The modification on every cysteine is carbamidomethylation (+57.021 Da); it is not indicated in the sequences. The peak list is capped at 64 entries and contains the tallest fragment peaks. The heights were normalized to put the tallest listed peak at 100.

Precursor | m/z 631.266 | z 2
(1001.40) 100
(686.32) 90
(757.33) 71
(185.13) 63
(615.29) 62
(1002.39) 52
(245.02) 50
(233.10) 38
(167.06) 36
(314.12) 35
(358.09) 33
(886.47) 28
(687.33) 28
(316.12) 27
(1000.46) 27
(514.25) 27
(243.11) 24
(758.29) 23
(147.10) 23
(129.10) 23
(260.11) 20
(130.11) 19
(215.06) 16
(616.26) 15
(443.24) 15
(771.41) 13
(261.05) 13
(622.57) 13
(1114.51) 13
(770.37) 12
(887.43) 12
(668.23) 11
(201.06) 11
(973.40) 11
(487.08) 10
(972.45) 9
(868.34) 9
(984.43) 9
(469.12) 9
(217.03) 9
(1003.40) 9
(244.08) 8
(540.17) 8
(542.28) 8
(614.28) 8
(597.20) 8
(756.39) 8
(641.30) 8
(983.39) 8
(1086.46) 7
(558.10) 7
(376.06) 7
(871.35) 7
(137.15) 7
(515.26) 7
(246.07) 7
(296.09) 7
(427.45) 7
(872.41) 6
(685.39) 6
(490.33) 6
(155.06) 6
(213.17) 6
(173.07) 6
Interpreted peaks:
mz,ion
185.13,y1 +R[+10.0083]
314.12,y2 +E
443.24,y3 +E
514.25,y4 +A
615.29,y5 +T
686.32,y6 +A
757.33,y7 +A
886.47,y8 +E
1001.40,y9 +D
261.05,b2 +EM
376.06,b3 +D
167.06,y1-H2O
296.09,y2-H2O
983.39,y9-H2O
984.43,y9-NH3
1114.51,y10-H2O
243.11,b2-H2O
358.09,b3-H2O
487.08,b4-H2O
558.10,b5-H2O
233.10,a2
622.57,p-H2O++
515.26,y4 isotope
616.26,y5 isotope
687.33,y6 isotope
758.29,y7 isotope
887.43,y8 isotope
1002.39,y9 isotope
Sequences that fit:
  EMDEAATAEER[+10.0083], 99%
Calculated monoisotopic mass: 1260.5168 Da; Matched intensity: 66%; Bond coverage: 9 of 10; Neutral mass: 1260.517 Da

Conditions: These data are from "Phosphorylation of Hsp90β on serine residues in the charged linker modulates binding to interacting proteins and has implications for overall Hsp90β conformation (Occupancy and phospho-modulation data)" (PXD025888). The sample under study is from Homo sapiens. Spectra from Orbitrap Fusion. Fragments were measured at unit resolution, so match them within 0.5 m/z.